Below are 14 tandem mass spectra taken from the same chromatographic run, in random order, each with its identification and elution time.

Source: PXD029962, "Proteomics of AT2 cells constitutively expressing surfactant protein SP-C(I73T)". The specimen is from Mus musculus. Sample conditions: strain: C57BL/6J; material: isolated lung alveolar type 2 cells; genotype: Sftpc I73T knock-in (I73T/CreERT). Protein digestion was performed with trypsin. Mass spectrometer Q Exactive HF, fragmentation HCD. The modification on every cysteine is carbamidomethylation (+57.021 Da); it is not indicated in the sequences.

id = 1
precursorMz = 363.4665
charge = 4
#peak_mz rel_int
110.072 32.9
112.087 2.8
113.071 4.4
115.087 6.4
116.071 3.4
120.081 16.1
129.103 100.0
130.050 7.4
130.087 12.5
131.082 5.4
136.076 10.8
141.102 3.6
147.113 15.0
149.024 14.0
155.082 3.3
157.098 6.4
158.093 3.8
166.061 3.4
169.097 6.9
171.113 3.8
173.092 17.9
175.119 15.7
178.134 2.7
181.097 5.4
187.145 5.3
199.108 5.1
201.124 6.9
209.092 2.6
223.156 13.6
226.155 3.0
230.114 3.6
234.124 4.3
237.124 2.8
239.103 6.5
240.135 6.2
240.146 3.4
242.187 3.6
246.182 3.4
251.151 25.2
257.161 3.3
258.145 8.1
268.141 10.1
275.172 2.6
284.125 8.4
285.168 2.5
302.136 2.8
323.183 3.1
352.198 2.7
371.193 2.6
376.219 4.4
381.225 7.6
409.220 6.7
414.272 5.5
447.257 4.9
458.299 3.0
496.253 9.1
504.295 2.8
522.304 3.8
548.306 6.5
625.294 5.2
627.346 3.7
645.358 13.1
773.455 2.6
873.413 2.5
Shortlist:
- GVGTLHLKPTATQK [confident]
Fragment annotation:
110.072	imm H
129.103	a2
130.087	y1-NH3
147.113	y1
155.082	int(TA-H2O)
157.098	b2
171.113	int(PT-CO)
173.092	int(TA)
181.097	int(PT-H2O)
199.108	int(PT)
223.156	int(LH-CO)
226.155	int(KP)
230.114	int(TQ)
242.187	int(LK)
251.151	int(LH)
257.161	y2-H2O
258.145	y2-NH3
275.172	y2
323.183	y6^2
352.198	int(TLH)
371.193	int(PTAT)
376.219	y3
409.220	int(GTLH)
447.257	y4
548.306	y5
627.346	y6-H2O
645.358	y6
773.455	y7
RT: 27.5 min

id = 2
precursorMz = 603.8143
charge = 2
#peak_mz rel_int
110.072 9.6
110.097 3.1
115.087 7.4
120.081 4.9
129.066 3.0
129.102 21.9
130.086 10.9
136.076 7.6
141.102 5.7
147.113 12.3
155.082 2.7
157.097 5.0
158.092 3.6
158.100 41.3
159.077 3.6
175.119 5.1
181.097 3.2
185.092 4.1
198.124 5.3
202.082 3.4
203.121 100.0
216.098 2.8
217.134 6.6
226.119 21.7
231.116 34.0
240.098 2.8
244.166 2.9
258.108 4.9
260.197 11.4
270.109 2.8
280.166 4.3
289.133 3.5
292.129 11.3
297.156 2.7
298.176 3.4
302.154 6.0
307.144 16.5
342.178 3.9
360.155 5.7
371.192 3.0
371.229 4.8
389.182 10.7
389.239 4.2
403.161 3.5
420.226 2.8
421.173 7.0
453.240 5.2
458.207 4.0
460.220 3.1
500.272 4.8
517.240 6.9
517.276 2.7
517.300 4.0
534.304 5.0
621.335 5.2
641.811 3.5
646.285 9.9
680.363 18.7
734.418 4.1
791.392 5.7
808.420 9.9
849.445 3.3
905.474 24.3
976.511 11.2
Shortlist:
- MVAPQYQELK [confident]
Fragment annotation:
129.102	y1-H2O
130.086	y1-NH3
136.076	imm Y
147.113	y1
198.124	int(PQ-CO)
203.121	a2
226.119	int(PQ)
231.116	b2
240.098	int(QE-H2O)
258.108	int(QE)
260.197	y2
292.129	int(QY)
297.156	int(APQ)
302.154	b3
371.192	int(QEL)
371.229	y3-H2O
389.182	int(PQY)
389.239	y3
403.161	int(YQE-H2O)
421.173	int(YQE)
453.240	y7^2
460.220	int(APQY)
500.272	y4-NH3
517.240	int(PQYQ)
517.300	y4
646.285	int(PQYQE)
680.363	y5
791.392	y6-NH3
808.420	y6
905.474	y7
976.511	y8
RT: 52.4 min

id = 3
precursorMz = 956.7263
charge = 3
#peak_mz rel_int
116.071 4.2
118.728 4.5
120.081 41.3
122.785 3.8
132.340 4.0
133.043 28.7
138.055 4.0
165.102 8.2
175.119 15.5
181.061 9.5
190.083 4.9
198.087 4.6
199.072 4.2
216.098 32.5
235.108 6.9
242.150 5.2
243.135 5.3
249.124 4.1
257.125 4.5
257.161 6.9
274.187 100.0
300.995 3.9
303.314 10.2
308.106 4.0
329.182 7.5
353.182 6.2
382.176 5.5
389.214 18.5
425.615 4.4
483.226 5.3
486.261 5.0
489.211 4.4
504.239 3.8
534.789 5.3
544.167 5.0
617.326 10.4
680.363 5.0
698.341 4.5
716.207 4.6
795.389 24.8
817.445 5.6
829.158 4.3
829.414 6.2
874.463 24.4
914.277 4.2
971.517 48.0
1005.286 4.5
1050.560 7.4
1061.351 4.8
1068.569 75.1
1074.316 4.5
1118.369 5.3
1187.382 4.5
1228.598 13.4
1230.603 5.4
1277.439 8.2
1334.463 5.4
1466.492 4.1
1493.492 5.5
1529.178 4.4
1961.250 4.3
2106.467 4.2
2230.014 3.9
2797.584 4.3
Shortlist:
- SQLCEDHCMDGCFCPPGTVLDDVR [confident]
Fragment annotation:
120.081	imm F
133.043	imm C(cam)
175.119	y1
198.087	b2-H2O
199.072	b2-NH3
216.098	b2
242.150	int(QL)
257.161	y2-NH3
274.187	y2
308.106	int(CF)
329.182	b3
353.182	int(PPGT)
389.214	y3
486.261	y9^2
489.211	b4
504.239	y4
534.789	y10^2
544.167	int(DHCM)
617.326	y5
817.445	y7
874.463	y8
971.517	y9
1050.560	y10-H2O
1068.569	y10
1228.598	y11
1493.492	b12
RT: 99.5 min

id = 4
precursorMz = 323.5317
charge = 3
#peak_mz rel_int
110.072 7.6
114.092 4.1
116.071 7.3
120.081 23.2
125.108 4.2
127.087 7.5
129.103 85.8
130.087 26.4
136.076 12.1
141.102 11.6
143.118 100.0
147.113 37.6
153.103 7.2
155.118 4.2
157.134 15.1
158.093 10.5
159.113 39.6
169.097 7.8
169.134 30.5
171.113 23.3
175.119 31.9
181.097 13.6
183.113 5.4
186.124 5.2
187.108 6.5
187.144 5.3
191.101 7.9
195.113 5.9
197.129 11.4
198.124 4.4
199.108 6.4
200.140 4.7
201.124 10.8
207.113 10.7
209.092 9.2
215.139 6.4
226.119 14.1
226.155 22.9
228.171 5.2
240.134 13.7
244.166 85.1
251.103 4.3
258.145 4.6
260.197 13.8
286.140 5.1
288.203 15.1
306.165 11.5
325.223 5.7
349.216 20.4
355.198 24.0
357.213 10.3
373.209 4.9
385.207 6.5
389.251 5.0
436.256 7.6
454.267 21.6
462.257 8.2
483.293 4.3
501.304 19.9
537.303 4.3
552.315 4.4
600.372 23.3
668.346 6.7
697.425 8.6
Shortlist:
- GLTPVKEPK [confident]
Fragment annotation:
129.103	y1-H2O
130.087	y1-NH3
143.118	a2
147.113	y1
153.103	b2-H2O
171.113	b2
187.108	y3^2
226.155	y2-H2O
244.166	y2
325.223	int(PVK)
349.216	y6^2
355.198	y3-H2O
357.213	int(VKE)
373.209	y3
454.267	int(PVKE)
483.293	y4-H2O
501.304	y4
600.372	y5
697.425	y6
RT: 19.7 min

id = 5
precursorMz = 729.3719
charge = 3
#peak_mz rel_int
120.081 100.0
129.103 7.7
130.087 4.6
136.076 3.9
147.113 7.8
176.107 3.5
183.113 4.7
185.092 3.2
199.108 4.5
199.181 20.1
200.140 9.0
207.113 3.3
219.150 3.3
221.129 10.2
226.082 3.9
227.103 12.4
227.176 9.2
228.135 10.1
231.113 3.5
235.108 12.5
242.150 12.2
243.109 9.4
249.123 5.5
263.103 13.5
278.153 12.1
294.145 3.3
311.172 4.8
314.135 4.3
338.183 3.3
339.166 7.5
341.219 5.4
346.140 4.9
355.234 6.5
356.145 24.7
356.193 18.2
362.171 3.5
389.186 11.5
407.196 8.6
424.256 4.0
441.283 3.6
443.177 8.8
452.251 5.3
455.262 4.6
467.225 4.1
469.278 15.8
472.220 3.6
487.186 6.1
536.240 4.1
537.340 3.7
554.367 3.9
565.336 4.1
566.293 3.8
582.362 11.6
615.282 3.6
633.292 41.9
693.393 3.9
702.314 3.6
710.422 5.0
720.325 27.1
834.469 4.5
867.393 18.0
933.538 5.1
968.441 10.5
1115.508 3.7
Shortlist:
- ILQNIQVFDFTFSPEEMK [confident]
Fragment annotation:
120.081	imm F
129.103	y1-H2O
130.087	y1-NH3
147.113	y1
185.092	int(SP)
199.108	int(PE-CO)
199.181	a2
200.140	int(NI-CO)
207.113	int(FS-CO)
221.129	int(FT-CO)
227.103	int(PE)
227.176	b2
228.135	int(NI)
231.113	int(FT-H2O)
235.108	int(FS)
242.150	int(LQ)
243.109	int(QN)
249.123	int(FT)
263.103	int(FD)
278.153	y2
314.135	int(SPE)
341.219	int(IQV)
355.234	b3
356.145	int(PEE)
356.193	int(LQN)
362.171	int(VFD)
389.186	y3-H2O
407.196	y3
441.283	a4
443.177	int(SPEE)
452.251	b4-NH3
455.262	int(NIQV)
469.278	b4
487.186	int(PEEM)
536.240	y4
554.367	a5
565.336	b5-NH3
582.362	b5
615.282	y5-H2O
633.292	y5
693.393	b6-NH3
702.314	y6-H2O
710.422	b6
720.325	y6
867.393	y7
968.441	y8
1115.508	y9
RT: 107.8 min

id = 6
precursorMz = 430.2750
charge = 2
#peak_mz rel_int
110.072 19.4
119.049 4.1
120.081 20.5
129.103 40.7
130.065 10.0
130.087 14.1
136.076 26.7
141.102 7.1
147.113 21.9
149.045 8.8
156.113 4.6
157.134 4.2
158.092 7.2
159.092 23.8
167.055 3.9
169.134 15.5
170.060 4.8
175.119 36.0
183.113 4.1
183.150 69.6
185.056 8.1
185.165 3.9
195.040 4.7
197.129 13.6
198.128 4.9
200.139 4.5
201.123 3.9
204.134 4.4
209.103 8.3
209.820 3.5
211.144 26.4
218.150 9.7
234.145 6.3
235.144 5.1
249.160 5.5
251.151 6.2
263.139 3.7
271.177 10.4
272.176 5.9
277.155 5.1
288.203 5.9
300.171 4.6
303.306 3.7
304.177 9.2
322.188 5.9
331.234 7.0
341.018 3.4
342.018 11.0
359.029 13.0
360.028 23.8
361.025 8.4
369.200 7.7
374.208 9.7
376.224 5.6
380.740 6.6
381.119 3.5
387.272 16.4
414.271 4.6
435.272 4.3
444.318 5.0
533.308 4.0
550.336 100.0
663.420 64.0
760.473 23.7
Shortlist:
- VPLYVLR [confident]
Fragment annotation:
136.076	imm Y
158.092	y1-NH3
169.134	a2
175.119	y1
197.129	b2
271.177	y2-NH3
288.203	y2
374.208	int(PLY)
376.224	int(LYV)
380.740	y6^2
387.272	y3
533.308	y4-NH3
550.336	y4
663.420	y5
760.473	y6
RT: 77.7 min

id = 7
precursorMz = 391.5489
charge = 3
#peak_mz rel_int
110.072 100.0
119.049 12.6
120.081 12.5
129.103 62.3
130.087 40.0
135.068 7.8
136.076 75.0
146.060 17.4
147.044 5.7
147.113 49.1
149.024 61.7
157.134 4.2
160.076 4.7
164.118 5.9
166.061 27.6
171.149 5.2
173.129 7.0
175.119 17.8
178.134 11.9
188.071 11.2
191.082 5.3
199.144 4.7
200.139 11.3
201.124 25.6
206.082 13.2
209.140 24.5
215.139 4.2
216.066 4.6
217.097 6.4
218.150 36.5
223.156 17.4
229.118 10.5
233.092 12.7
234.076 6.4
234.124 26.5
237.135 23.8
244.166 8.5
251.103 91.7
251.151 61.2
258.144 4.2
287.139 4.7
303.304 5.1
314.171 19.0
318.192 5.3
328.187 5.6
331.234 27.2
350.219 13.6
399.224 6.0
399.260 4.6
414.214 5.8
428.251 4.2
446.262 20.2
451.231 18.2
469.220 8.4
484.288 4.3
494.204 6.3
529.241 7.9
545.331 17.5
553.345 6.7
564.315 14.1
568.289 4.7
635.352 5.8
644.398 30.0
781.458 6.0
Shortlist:
- DYIHVVDLAK [confident]
Fragment annotation:
110.072	imm H
129.103	y1-H2O
130.087	y1-NH3
136.076	imm Y
147.113	y1
171.149	int(VV-CO)
199.144	int(VV)
200.139	y2-H2O
201.124	y2-NH3
209.140	int(HV-CO)
218.150	y2
223.156	int(IH-CO)
229.118	int(DL)
237.135	int(HV)
251.103	a2
251.151	int(IH)
314.171	int(VVD)
328.187	int(VDL)
331.234	y3
350.219	int(IHV)
399.224	int(VDLA)
414.214	int(YIH)
428.251	y4-H2O
446.262	y4
451.231	int(HVVD)
529.241	b4
545.331	y5
644.398	y6
781.458	y7
RT: 78.2 min

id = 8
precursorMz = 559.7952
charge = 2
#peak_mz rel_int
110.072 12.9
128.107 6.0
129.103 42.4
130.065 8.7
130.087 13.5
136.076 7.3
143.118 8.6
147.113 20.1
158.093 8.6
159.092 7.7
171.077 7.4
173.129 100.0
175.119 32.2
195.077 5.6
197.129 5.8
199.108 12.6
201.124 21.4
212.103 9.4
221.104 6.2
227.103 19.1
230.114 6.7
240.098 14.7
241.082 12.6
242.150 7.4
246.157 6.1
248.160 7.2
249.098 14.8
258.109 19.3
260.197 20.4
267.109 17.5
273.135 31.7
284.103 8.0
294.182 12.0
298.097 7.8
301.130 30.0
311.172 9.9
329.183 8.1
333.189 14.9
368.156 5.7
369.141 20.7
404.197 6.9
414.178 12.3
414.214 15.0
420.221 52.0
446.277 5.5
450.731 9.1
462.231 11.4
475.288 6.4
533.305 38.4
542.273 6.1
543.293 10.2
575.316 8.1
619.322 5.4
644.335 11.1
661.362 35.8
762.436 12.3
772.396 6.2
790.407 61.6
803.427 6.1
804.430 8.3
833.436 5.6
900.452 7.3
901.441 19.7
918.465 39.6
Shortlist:
- SLQEQLSSAR [confident]
Fragment annotation:
158.093	y1-NH3
173.129	a2
175.119	y1
201.124	b2
230.114	int(QE-CO)
240.098	int(QE-H2O)
242.150	int(LQ)
246.157	y2
258.109	int(QE)
311.172	b3-H2O
329.183	b3
333.189	y3
420.221	y4
450.731	y8-H2O^2
533.305	y5
644.335	y6-NH3
661.362	y6
772.396	y7-H2O
790.407	y7
900.452	y8-H2O
901.441	y8-NH3
918.465	y8
RT: 38.1 min

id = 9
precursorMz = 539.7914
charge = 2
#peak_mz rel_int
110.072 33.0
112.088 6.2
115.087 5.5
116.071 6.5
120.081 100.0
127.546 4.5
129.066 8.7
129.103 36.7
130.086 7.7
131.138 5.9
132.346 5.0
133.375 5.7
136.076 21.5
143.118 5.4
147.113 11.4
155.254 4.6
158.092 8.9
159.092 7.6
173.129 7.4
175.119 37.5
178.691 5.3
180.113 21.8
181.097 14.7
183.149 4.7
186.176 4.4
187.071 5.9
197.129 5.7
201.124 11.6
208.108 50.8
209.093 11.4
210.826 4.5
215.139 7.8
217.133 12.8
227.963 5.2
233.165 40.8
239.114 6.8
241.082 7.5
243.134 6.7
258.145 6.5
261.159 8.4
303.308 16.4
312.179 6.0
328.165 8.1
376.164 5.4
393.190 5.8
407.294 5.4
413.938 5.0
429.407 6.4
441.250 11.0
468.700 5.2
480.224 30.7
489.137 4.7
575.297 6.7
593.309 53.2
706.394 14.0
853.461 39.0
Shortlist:
- QPFILSSMR [confident]
Fragment annotation:
112.088	imm R-NH3
120.081	imm F
158.092	y1-NH3
173.129	int(LS-CO)
175.119	y1
201.124	int(LS)
208.108	b2-H2O
209.093	b2-NH3
233.165	int(FI-CO)
261.159	int(FI)
376.164	y3-NH3
393.190	y3
480.224	y4
575.297	y5-H2O
593.309	y5
706.394	y6
853.461	y7
RT: 89.4 min

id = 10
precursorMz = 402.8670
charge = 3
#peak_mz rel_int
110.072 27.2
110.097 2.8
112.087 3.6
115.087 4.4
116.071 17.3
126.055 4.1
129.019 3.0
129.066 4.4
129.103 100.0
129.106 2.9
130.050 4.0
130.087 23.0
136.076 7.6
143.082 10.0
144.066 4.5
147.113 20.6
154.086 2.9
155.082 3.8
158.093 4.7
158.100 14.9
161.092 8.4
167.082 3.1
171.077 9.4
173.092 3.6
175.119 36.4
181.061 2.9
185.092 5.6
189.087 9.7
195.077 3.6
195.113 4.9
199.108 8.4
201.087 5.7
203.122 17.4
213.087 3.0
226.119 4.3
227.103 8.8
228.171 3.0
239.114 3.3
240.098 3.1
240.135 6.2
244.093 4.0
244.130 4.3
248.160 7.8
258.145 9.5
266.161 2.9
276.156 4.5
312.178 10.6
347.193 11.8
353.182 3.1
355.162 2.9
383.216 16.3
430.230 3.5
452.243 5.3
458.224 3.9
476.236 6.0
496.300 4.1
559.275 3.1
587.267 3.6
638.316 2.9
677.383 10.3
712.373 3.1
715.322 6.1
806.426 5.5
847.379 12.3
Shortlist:
- STDPETAKETK [probable]
- MVKDQQEAEK at M+1 [unlikely]
Fragment annotation for the first candidate:
116.071	y2-NH3^2
129.103	y1-H2O
130.087	y1-NH3
147.113	y1
161.092	a2
171.077	b2-H2O
189.087	b2
248.160	y2
430.230	int(ETAK)
452.243	y8^2
677.383	y6
806.426	y7
RT: 7.0 min

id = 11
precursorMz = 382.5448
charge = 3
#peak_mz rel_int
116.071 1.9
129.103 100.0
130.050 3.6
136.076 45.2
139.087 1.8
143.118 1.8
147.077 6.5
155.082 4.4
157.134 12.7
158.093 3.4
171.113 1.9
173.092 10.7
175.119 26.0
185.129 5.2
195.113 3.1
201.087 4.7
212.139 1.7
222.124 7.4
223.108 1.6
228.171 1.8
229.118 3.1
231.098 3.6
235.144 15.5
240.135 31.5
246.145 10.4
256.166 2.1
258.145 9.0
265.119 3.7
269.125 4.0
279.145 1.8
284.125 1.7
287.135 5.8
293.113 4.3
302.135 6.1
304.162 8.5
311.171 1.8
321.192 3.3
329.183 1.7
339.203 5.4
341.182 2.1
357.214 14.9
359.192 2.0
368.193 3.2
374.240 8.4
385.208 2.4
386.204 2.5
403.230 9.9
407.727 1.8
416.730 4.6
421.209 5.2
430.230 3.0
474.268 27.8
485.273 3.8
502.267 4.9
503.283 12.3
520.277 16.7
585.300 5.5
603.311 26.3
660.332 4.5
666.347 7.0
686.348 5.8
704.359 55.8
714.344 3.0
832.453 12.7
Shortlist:
- LAEKTEAVER [confident]
Fragment annotation:
157.134	a2
158.093	y1-NH3
175.119	y1
185.129	b2
284.125	int(TEA-H2O)
287.135	y2-NH3
302.135	int(TEA)
304.162	y2
311.171	int(AEK-H2O)
329.183	int(AEK)
341.182	int(EKT-H2O)
359.192	int(EKT)
386.204	y3-NH3
403.230	y3
407.727	y7-H2O^2
416.730	y7^2
430.230	int(AEKT)
474.268	y4
585.300	y5-H2O
603.311	y5
686.348	y6-H2O
704.359	y6
832.453	y7
RT: 11.6 min

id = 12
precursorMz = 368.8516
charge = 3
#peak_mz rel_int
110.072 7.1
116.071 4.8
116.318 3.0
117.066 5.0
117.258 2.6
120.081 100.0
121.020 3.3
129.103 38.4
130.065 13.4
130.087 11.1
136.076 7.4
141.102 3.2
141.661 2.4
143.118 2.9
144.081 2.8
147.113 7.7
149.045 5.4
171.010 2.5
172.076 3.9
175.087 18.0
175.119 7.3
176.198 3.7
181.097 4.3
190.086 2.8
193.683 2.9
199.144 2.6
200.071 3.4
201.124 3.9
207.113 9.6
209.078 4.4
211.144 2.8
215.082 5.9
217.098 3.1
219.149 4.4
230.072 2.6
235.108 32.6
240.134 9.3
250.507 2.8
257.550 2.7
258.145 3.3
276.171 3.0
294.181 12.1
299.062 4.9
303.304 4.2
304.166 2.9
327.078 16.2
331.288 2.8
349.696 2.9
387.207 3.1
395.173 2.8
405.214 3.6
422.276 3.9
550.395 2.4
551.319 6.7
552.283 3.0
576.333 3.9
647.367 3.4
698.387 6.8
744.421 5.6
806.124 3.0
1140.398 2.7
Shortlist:
- DFGSFEKFK [confident]
Fragment annotation:
120.081	imm F
129.103	y1-H2O
130.087	y1-NH3
147.113	y1
235.108	a2
240.134	int(EK-H2O)
258.145	int(EK)
276.171	y2-H2O
294.181	y2
349.696	y5^2
405.214	int(FEK)
422.276	y3
551.319	y4
552.283	int(FEKF)
698.387	y5
RT: 70.5 min

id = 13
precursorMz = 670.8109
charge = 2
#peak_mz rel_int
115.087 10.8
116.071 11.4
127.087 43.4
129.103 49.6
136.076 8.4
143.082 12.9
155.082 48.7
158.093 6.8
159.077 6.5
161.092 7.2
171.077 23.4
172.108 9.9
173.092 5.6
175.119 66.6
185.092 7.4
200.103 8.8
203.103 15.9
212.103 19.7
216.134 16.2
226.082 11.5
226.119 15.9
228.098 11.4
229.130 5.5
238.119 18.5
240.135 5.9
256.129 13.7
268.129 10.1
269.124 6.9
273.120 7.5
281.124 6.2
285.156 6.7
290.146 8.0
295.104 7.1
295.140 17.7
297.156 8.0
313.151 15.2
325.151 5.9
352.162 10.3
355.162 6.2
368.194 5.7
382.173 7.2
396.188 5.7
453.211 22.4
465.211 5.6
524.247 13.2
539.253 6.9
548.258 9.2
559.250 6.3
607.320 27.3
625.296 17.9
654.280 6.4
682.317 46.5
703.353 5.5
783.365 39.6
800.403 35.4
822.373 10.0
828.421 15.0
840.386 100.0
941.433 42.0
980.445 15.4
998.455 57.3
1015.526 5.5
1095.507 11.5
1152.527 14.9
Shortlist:
- STGPGTGTGTAYDR [confident]
Fragment annotation:
127.087	int(GP-CO)
136.076	imm Y
155.082	int(GP)
158.093	y1-NH3
159.077	int(TG)
161.092	a2
171.077	b2-H2O
173.092	int(TA)
175.119	y1
212.103	int(GPG)
228.098	b3-H2O
238.119	int(TGP-H2O)
256.129	int(TGP)
273.120	y2-NH3
290.146	y2
313.151	int(TGPG)
325.151	b4-H2O
382.173	b5-H2O
453.211	y3
524.247	y4
539.253	y11-H2O^2
548.258	y11^2
625.296	y5
682.317	y6
783.365	y7
822.373	y8-H2O
840.386	y8
941.433	y9
980.445	y10-H2O
998.455	y10
1095.507	y11
1152.527	y12
RT: 15.4 min

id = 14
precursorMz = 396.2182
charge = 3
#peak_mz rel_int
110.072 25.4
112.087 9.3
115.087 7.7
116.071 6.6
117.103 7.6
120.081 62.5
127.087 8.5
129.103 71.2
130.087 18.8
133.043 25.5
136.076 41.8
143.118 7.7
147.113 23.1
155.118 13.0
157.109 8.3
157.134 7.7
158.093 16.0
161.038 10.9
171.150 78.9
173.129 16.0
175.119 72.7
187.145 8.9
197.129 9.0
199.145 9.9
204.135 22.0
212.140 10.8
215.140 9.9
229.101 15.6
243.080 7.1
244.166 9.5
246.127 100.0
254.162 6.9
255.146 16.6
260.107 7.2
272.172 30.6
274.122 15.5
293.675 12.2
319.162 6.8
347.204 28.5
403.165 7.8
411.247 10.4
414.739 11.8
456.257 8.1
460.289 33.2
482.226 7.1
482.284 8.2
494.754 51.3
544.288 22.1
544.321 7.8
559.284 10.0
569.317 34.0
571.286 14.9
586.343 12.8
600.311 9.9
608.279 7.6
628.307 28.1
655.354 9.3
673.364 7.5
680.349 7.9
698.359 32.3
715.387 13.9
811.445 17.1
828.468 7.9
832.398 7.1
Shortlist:
- VVCLESARPR [confident]
Fragment annotation:
112.087	imm R-NH3
133.043	imm C(cam)
157.109	y1-H2O
158.093	y1-NH3
171.150	a2
175.119	y1
199.145	b2
254.162	y2-H2O
255.146	y2-NH3
272.172	y2
293.675	y5^2
403.165	int(CLE)
411.247	y3-NH3
414.739	y7^2
482.284	y4-NH3
494.754	y8^2
544.288	y9^2
569.317	y5-NH3
586.343	y5
698.359	y6-NH3
715.387	y6
811.445	y7-NH3
828.468	y7
RT: 27.4 min